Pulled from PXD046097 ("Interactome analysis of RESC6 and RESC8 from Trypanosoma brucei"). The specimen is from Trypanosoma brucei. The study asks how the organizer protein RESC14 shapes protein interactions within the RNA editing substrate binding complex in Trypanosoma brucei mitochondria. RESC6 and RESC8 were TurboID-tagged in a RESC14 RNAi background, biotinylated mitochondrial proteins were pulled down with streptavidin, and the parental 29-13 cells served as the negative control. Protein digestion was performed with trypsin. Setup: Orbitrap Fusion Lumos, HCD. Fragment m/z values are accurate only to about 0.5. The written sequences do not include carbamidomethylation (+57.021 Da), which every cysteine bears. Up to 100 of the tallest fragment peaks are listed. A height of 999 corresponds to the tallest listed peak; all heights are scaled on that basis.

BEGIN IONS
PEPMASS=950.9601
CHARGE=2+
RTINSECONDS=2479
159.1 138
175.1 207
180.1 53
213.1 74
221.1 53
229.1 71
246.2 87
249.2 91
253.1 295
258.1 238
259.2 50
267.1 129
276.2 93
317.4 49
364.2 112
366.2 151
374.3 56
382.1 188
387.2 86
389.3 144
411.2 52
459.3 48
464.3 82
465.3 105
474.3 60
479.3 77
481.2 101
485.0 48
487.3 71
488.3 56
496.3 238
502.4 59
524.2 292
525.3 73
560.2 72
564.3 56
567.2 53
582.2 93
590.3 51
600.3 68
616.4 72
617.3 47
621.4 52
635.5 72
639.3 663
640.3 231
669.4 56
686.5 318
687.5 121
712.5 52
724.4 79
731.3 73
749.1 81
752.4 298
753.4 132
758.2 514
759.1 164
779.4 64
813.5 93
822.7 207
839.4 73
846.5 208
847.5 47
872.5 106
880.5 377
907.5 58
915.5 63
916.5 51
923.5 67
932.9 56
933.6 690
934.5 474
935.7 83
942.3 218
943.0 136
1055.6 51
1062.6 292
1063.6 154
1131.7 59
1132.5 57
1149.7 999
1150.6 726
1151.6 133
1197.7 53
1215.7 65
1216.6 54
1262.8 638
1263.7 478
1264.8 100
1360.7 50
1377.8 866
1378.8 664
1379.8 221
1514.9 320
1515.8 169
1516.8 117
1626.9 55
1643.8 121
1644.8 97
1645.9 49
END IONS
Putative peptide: SAVEHDISESCPSLLTR
Confidence: near certain, 99%
Elemental formula: C78H129N23O30S
Calculated monoisotopic mass: 1899.8996 Da
Precursor error: +3.2 ppm
Share of listed intensity explained: 72%
Backbone bonds with an ion: 15 of 16
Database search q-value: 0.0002
Measured neutral mass: 1899.906 Da
Order not shown by the fragments: P12-S13
Fragment assignments: 159.1 [b2], 175.1 [y1], 258.1 [b3], 276.2 [y2], 387.2 [b4], 389.3 [y3], 496.3 [a5], 502.4 [y4], 524.2 [b5], 525.3 [b5+i], 621.4 [b6-H2O], 639.3 [b6], 640.3 [b6+i], 686.5 [y6], 687.5 [y6+i], 724.4 [a7], 749.1 [y13-H2O^2], 752.4 [b7], 753.4 [b7+i], 758.2 [y13^2], 813.5 [b15^2 or y14-H2O^2], 822.7 [y14^2], 839.4 [b8], 846.5 [y7], 847.5 [y7+i], 907.5 [y16^2], 915.5 [y8-H2O], 933.6 [y8], 934.5 [y8+i], 942.3 [prec-H2O^2], 1055.6 [b10], 1062.6 [y9], 1063.6 [y9+i], 1131.7 [y10-H2O], 1149.7 [y10], 1150.6 [y10+i], 1197.7 [b11-H2O], 1215.7 [b11], 1216.6 [b11+i], 1262.8 [y11], 1263.7 [y11+i], 1360.7 [y12-NH3], 1377.8 [y12], 1378.8 [y12+i], 1514.9 [y13], 1515.8 [y13+i], 1626.9 [y14-NH3], 1643.8 [y14], 1644.8 [y14+i]